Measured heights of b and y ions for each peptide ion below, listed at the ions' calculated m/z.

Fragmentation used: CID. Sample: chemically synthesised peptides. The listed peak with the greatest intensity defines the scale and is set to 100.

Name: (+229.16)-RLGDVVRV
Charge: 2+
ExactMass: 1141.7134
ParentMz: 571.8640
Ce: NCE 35
mz_array: [274.187, 336.206, 373.256, 385.740, 386.271, 435.274, 472.324, 499.355, 513.325, 556.377, 587.351, 644.373, 671.404, 757.457, 770.472, 869.541]
intensity_array: [1, 5, 16, 1, 12, 4, 94, 11, 100, 8, 2, 2, 99, 15, 3, 5]
annotation: ["y2", "b4^2", "y3", "b5^2", "b1", "b6^2", "y4", "b2", "b7^2", "b3", "y5", "y6", "b4", "y7", "b5", "b6"]

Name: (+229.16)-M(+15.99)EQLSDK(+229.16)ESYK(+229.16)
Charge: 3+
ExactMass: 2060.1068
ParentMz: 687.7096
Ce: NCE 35
mz_array: [556.839, 614.353, 626.371, 843.426, 949.450]
intensity_array: [100, 11, 11, 22, 22]
annotation: ["y5^2", "y6^2", "y3", "b10^2", "b6"]

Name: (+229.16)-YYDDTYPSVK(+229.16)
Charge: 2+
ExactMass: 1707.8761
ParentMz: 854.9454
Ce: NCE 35
mz_array: [376.276, 393.234, 475.344, 556.297, 562.376, 658.832, 659.429, 671.324, 786.351, 822.492, 887.398, 923.540, 1038.567, 1050.462, 1147.515, 1153.594, 1234.547, 1316.657, 1333.615]
intensity_array: [29, 12, 8, 12, 3, 6, 96, 85, 100, 21, 22, 85, 61, 52, 2, 13, 6, 21, 16]
annotation: ["y1", "b1", "y2", "b2", "y3", "y9^2", "y4", "b3", "b4", "y5", "b5", "y6", "y7", "b6", "b7", "y8", "b8", "y9", "b9"]

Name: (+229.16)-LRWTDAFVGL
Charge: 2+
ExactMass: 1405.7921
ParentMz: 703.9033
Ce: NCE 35
mz_array: [288.192, 343.254, 451.258, 486.777, 499.355, 506.297, 560.311, 609.845, 638.356, 685.435, 786.482, 901.509, 972.546, 1064.552, 1119.615, 1218.683, 1275.705]
intensity_array: [3, 4, 100, 29, 3, 2, 84, 84, 87, 1, 2, 15, 13, 3, 37, 8, 3]
annotation: ["y3", "b1", "b5^2", "b6^2", "b2", "y5", "b7^2", "b8^2", "b9^2", "b3", "b4", "b5", "b6", "y9", "b7", "b8", "b9"]

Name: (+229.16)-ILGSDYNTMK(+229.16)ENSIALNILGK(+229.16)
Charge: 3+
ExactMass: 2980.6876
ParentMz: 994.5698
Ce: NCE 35
mz_array: [343.254, 376.276, 387.258, 433.297, 456.338, 513.360, 546.381, 600.392, 636.398, 659.465, 715.419, 773.508, 791.439, 855.960, 878.482, 879.548, 886.592, 912.982, 945.068, 956.498, 957.629, 992.525, 995.592, 1013.040, 1048.559, 1052.614, 1070.714, 1093.573, 1105.101, 1134.145, 1157.745, 1162.122, 1191.659, 1218.664, 1224.613, 1235.175, 1263.686, 1271.788, 1275.206, 1303.717, 1320.228, 1400.831, 1581.871, 1710.914, 1758.089, 1824.957]
intensity_array: [22, 20, 1, 36, 16, 8, 43, 8, 2, 23, 66, 49, 35, 24, 11, 21, 41, 40, 12, 58, 74, 1, 5, 31, 51, 16, 23, 10, 34, 100, 20, 45, 16, 36, 10, 16, 65, 20, 27, 17, 95, 14, 2, 2, 3, 1]
annotation: ["b1", "y1", "y5^2", "y2", "b2", "b3", "y3", "b4", "y10^2", "y4", "b5", "y5", "b10^2", "b11^2", "b6", "y12^2", "y6", "b12^2", "y13^2", "b13^2", "y7", "b7", "y14^2", "b14^2", "b15^2", "y15^2", "y8", "b8", "b16^2", "y16^2", "y9", "b17^2", "y17^2", "b18^2", "b9", "y18^2", "y19^2", "y10", "b19^2", "b20^2", "y20^2", "y11", "b10", "b11", "y12", "b12"]

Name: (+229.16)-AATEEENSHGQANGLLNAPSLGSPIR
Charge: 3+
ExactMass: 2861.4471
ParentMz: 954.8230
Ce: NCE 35
mz_array: [301.207, 372.244, 385.256, 472.288, 473.292, 506.283, 529.309, 599.781, 602.335, 619.367, 628.291, 642.393, 692.321, 704.899, 727.839, 729.425, 731.377, 740.418, 784.861, 804.447, 813.371, 826.478, 832.958, 860.420, 869.913, 897.515, 901.487, 926.455, 945.003, 974.463, 983.477, 1002.024, 1011.558, 1018.995, 1061.495, 1066.546, 1067.522, 1111.038, 1124.642, 1131.067, 1167.580, 1196.091, 1198.554, 1237.726, 1239.607, 1246.112, 1255.575, 1281.631, 1294.748, 1344.675, 1383.634, 1408.791, 1454.671, 1479.828, 1568.714, 1607.886, 1664.908]
intensity_array: [2, 3, 8, 6, 5, 1, 20, 17, 12, 8, 24, 7, 74, 2, 51, 4, 19, 3, 67, 5, 27, 100, 5, 21, 76, 41, 16, 53, 2, 27, 55, 10, 65, 97, 27, 2, 2, 6, 53, 5, 11, 7, 18, 12, 11, 2, 5, 3, 27, 16, 4, 25, 3, 21, 2, 5, 15]
annotation: ["b1", "b2", "y3", "y4", "b3", "y10^2", "y5", "b9^2", "b4", "y12^2", "b10^2", "y6", "b11^2", "y14^2", "b12^2", "y7", "b5", "y15^2", "b13^2", "y16^2", "b14^2", "y8", "y17^2", "b6", "b15^2", "y9", "y18^2", "b16^2", "y19^2", "b7", "b17^2", "y20^2", "y10", "b18^2", "b8", "y21^2", "b19^2", "b20^2", "y11", "y22^2", "b21^2", "b22^2", "b9", "y12", "b23^2", "y24^2", "b10", "y25^2", "y13", "b25^2", "b11", "y14", "b12", "y15", "b13", "y16", "y17"]

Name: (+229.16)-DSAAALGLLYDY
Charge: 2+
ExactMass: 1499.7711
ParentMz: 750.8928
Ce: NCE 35
mz_array: [297.108, 345.197, 432.229, 460.171, 503.266, 573.255, 574.303, 645.341, 686.340, 743.361, 758.425, 815.446, 856.445, 927.482, 928.530, 998.519, 1041.614, 1204.677, 1319.704]
intensity_array: [8, 1, 1, 34, 6, 50, 35, 39, 6, 11, 46, 21, 18, 12, 100, 3, 62, 6, 4]
annotation: ["y2", "b1", "b2", "y3", "b3", "y4", "b4", "b5", "y5", "y6", "b6", "b7", "y7", "y8", "b8", "y9", "b9", "b10", "b11"]

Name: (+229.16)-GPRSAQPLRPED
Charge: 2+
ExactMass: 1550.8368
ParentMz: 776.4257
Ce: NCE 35
mz_array: [287.192, 360.140, 384.244, 413.740, 427.722, 462.267, 516.241, 518.809, 540.346, 584.807, 596.859, 627.378, 629.325, 633.333, 645.386, 698.415, 709.907, 726.378, 826.473, 925.474, 1012.506, 1036.610, 1192.711]
intensity_array: [2, 2, 2, 1, 3, 3, 2, 6, 4, 1, 57, 4, 1, 3, 7, 16, 100, 7, 11, 2, 5, 4, 1]
annotation: ["b1", "y3", "b2", "b6^2", "y7^2", "b7^2", "y4", "b8^2", "b3", "y10^2", "b9^2", "b4", "y5", "y11^2", "b10^2", "b5", "b11^2", "y6", "b6", "y8", "y9", "b8", "b9"]

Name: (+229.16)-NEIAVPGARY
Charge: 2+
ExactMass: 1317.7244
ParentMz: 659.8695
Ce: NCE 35
mz_array: [344.213, 466.241, 473.256, 563.294, 569.333, 586.340, 733.399, 756.445, 846.483, 910.520, 975.526, 981.557]
intensity_array: [16, 2, 51, 49, 70, 51, 30, 100, 44, 5, 16, 5]
annotation: ["b1", "y4", "b2", "y5", "b9^2", "b3", "y7", "b5", "y8", "b7", "y9", "b8"]

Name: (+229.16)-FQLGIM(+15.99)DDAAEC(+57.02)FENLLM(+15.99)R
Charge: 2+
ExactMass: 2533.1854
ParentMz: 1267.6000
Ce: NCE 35
mz_array: [505.297, 618.381, 675.403, 788.487, 1050.549, 1098.507, 1165.576, 1227.550, 1369.624, 1484.651, 1872.835]
intensity_array: [17, 33, 17, 33, 67, 17, 67, 100, 67, 50, 17]
annotation: ["b2", "b3", "b4", "b5", "b7", "y8", "b8", "y9", "y11", "y12", "b14"]